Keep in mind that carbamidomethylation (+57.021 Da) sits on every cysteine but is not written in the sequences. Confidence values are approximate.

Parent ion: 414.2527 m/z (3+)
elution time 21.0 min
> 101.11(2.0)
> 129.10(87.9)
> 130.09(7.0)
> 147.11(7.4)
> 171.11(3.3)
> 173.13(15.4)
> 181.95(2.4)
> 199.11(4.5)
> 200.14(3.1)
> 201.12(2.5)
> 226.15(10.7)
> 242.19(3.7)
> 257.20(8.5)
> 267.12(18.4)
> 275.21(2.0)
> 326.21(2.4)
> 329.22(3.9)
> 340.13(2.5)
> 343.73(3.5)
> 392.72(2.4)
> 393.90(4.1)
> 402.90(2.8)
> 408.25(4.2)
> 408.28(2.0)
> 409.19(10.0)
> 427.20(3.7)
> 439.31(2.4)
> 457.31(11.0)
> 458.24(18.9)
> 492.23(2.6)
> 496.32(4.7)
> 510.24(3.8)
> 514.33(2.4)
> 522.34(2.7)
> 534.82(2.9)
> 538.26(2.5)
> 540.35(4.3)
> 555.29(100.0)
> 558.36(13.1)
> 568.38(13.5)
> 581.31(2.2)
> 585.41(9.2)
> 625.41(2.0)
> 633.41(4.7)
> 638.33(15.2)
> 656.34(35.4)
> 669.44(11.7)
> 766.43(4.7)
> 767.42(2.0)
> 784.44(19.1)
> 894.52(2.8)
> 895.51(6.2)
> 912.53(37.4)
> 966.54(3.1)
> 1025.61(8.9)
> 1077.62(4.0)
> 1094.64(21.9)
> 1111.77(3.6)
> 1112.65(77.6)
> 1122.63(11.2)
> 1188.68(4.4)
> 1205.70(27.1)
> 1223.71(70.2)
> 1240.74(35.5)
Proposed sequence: KTVKKNTFFK (confidence 0.70); or KTVKKTNFFK (confidence 0.30)
The peaks leave doubt about the order of one residue pair.
Measured neutral mass: 1239.736 Da
Peak assignments, assuming the first:
> 101.11(2.0) "a1"
> 129.10(87.9) "y1-18"
> 130.09(7.0) "y1-17"
> 147.11(7.4) "y1"
> 171.11(3.3) "unknown"
> 173.13(15.4) "unknown"
> 181.95(2.4) "unknown"
> 199.11(4.5) "unknown"
> 200.14(3.1) "unknown"
> 201.12(2.5) "unknown"
> 226.15(10.7) "unknown"
> 242.19(3.7) "unknown"
> 257.20(8.5) "unknown"
> 267.12(18.4) "unknown"
> 275.21(2.0) "unknown"
> 326.21(2.4) "unknown"
> 329.22(3.9) "b3"
> 340.13(2.5) "unknown"
> 343.73(3.5) "unknown"
> 392.72(2.4) "y6^2+"
> 393.90(4.1) "unknown"
> 402.90(2.8) "unknown"
> 408.25(4.2) "prec-18^3+"
> 408.28(2.0) "unknown"
> 409.19(10.0) "unknown"
> 427.20(3.7) "unknown"
> 439.31(2.4) "b4-18"
> 457.31(11.0) "b4"
> 458.24(18.9) "unknown"
> 492.23(2.6) "unknown"
> 496.32(4.7) "unknown"
> 510.24(3.8) "int NTFF"
> 514.33(2.4) "unknown"
> 522.34(2.7) "unknown"
> 534.82(2.9) "unknown"
> 538.26(2.5) "unknown"
> 540.35(4.3) "unknown"
> 555.29(100.0) "unknown"
> 558.36(13.1) "unknown"
> 568.38(13.5) "b5-17"
> 581.31(2.2) "unknown"
> 585.41(9.2) "b5"
> 625.41(2.0) "unknown"
> 633.41(4.7) "unknown"
> 638.33(15.2) "y5-18"
> 656.34(35.4) "y5"
> 669.44(11.7) "unknown"
> 766.43(4.7) "y6-18"
> 767.42(2.0) "unknown"
> 784.44(19.1) "y6"
> 894.52(2.8) "y7-18"
> 895.51(6.2) "y7-17"
> 912.53(37.4) "y7"
> 966.54(3.1) "unknown"
> 1025.61(8.9) "unknown"
> 1077.62(4.0) "b9-17"
> 1094.64(21.9) "b9"
> 1111.77(3.6) "unknown"
> 1112.65(77.6) "y9"
> 1122.63(11.2) "unknown"
> 1188.68(4.4) "unknown"
> 1205.70(27.1) "unknown"
> 1223.71(70.2) "unknown"
> 1240.74(35.5) "prec"

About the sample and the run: The specimen is from Homo sapiens. Conditions of this sample: strain: Jurkat; material: cells; health: T-cell acute lymphoblastic leukemia; treatment: lysis with Triton X-100; dose: 0.113% (w/v); detergent concentration: high relative to critical micelle concentration; extract: HLA class I immunoprecipitation (W6/32); fraction: pooled odd fractions. Proteolytic digestion was not part of the sample preparation. Spectrometer: Orbitrap Fusion Lumos.